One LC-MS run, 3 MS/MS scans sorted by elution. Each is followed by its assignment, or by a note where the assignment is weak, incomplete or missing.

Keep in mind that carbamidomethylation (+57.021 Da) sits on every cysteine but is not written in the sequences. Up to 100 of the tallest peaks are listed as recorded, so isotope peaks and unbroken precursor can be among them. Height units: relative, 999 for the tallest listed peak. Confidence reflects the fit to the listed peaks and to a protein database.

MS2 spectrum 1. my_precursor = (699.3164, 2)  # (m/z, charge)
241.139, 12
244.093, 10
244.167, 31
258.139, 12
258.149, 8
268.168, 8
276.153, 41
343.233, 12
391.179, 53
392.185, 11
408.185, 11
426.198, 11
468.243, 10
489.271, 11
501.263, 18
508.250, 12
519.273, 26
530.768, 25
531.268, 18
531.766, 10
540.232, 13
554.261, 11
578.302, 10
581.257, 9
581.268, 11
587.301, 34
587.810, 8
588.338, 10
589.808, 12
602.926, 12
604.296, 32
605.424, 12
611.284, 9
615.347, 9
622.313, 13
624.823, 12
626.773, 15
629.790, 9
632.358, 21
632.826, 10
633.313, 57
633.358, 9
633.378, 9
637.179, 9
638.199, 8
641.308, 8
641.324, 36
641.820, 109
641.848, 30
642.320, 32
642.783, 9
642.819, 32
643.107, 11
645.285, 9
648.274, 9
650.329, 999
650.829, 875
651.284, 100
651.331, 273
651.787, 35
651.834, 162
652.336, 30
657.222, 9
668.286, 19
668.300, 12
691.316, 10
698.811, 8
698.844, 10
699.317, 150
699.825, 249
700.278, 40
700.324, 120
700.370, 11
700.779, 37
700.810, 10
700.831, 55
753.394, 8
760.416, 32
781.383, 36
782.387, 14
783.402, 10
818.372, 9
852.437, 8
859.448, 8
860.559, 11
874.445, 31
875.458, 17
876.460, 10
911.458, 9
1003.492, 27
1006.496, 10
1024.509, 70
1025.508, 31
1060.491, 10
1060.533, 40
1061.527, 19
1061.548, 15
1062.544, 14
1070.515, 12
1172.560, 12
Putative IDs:
#1 GS(ph)IGENQIKDEK	confident
Modifications: phosphorylation on S2; Chemical formula: C54H93N16O25P; Monoisotopic mass: 1396.6235 Da; Mass error: -3.8 ppm; Backbone bonds with an ion: 9 of 11
Fragment matches:
* 276.153 = y2
* 391.179 = y3
* 519.273 = y4
* 632.358 = y5
* 760.416 = y6
* 874.445 = y7
* 1003.492 = y8
* 1060.533 = y9
* 530.768 = y9^2
* 587.301 = y10^2
* 258.139 = y2-18
* 501.263 = y4-18
* 578.302 = y10-18^2
* 426.198 = b5-98
* 540.232 = b6-98
* 668.300 = b7-98
* 781.383 = b8-98
* 1024.509 = b10-98
* 650.329 = parent-98^2
* 699.317 = parent^2
* 244.093 = int(EN)
* 392.185 = y3 iso1
* 531.268 = y9^2 iso1
* 531.766 = y9^2 iso2
* 633.358 = y5 iso1
* 650.829 = parent-98^2 iso1
* 651.331 = parent-98^2 iso2
* 651.834 = parent-98^2 iso3
* 699.825 = parent^2 iso1
* 700.324 = parent^2 iso2
* 782.387 = b8-98 iso1
* 1025.508 = b10-98 iso1
* 1061.527 = y9 iso1

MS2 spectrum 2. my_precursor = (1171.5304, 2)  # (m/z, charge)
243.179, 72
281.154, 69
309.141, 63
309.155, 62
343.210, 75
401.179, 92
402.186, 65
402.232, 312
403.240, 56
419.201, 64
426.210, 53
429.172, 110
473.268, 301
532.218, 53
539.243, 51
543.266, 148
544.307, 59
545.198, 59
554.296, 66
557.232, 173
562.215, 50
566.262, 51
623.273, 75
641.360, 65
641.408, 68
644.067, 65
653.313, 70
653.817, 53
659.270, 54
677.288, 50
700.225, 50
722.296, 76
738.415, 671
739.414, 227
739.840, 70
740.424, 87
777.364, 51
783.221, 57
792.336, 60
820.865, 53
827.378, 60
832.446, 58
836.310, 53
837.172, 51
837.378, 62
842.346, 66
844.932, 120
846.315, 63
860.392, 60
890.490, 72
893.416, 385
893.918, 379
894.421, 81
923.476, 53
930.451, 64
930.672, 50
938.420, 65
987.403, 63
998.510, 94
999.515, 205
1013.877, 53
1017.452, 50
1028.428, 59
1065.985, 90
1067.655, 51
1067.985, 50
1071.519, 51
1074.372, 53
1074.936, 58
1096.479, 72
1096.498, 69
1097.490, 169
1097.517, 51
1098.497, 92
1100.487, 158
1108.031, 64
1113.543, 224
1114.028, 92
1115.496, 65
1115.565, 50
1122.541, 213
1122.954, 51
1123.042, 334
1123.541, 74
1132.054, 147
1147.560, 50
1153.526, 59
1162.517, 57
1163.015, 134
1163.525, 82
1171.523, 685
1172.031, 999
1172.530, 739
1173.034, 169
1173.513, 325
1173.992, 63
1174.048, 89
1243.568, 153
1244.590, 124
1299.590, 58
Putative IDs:
#1 (pyro)-QPGYQPPNPHPGPSS(ph)PPAAPASK	leaning
#2 (pyro)-QPGYQPPNPHPGPS(ph)SPPAAPASK	doubtful
Positional isomers that this scan does not fully resolve.
Fragment matches for the leading candidate:
* 402.232 = y4
* 473.268 = y5
* 544.307 = y6
* 641.360 = y7
* 738.415 = y8
* 1243.568 = y13
* 893.416 = y18^2
* 429.172 = b4
* 557.232 = b5
* 842.346 = b16-18^2
* 401.179 = a4
* 1122.541 = parent-98^2
* 1162.517 = parent-18^2
* 1163.015 = parent-17^2
* 1171.523 = parent^2
* 309.155 = int(PPN)
* 543.266 = int(PPNPH)
* 739.414 = y8 iso1
* 740.424 = y8 iso2
* 893.918 = y18^2 iso1
* 894.421 = y18^2 iso2
* 1123.042 = parent-98^2 iso1
* 1123.541 = parent-98^2 iso2
* 1163.525 = parent-17^2 iso1
* 1172.031 = parent^2 iso1
* 1172.530 = parent^2 iso2
* 1173.034 = parent^2 iso3

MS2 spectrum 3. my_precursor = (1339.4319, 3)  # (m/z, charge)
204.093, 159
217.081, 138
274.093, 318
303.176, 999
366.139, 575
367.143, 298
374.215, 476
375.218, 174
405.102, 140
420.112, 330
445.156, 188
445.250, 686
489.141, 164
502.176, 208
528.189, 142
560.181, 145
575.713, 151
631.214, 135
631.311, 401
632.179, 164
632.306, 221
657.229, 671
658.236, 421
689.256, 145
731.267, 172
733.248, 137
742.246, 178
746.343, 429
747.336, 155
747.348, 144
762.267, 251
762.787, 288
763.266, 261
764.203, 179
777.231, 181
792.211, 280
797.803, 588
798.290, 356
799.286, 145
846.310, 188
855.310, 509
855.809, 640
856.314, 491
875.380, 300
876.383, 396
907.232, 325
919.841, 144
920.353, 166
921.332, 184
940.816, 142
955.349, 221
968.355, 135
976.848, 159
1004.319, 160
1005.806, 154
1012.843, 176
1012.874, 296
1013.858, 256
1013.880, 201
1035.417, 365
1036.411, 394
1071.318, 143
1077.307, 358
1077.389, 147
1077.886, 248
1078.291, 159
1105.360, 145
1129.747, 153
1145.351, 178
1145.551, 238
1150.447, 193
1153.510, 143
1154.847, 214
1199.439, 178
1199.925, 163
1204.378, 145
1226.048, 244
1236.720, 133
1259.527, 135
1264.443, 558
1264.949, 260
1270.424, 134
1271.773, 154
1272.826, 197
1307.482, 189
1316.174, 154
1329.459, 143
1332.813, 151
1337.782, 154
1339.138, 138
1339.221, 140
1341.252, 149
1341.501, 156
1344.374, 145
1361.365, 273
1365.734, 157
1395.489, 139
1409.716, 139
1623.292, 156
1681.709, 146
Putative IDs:
#1 (ac)-M(ox)DDPDCDS(ph)TWEEDEEDAEDAEDEDCEDGEAAGAR	fairly confident
#2 (ac)-M(ox)DDPDCDST(ph)WEEDEEDAEDAEDEDCEDGEAAGAR	doubtful
Positional isomers that this scan does not fully resolve.
Modifications: acetylation on the N-terminus, oxidation on M1 and phosphorylation on S8; Chemical formula: C150H215N40O82PS3; Monoisotopic mass: 4015.2783 Da; Mass error: -1.1 ppm; Backbone bonds with an ion: 21 of 33
Fragment matches for the leading candidate:
* 303.176 = y3
* 374.215 = y4
* 445.250 = y5
* 631.311 = y7
* 746.343 = y8
* 875.380 = y9
* 1035.417 = y10
* 1150.447 = y11
* 575.713 = y11^2
* 762.267 = y14^2
* 797.803 = y15^2
* 855.310 = y16^2
* 919.841 = y17^2
* 955.349 = y18^2
* 1012.874 = y19^2
* 1077.389 = y20^2
* 1199.439 = y22^2
* 420.112 = b3
* 632.179 = b5
* 792.211 = b6
* 907.232 = b7
* 1361.365 = b10
* 689.256 = y13-17^2
* 846.310 = y16-18^2
* 1077.307 = b9-98
* 445.156 = int(EEDA)
* 375.218 = y4 iso1
* 747.348 = y8 iso1
* 855.809 = y16^2 iso1
* 856.314 = y16^2 iso2
* 1036.411 = y10 iso1
* 1077.886 = y20^2 iso1

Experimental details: Material from Homo sapiens was analysed. The proteins were cleaved with trypsin. Instrument used: autoflex.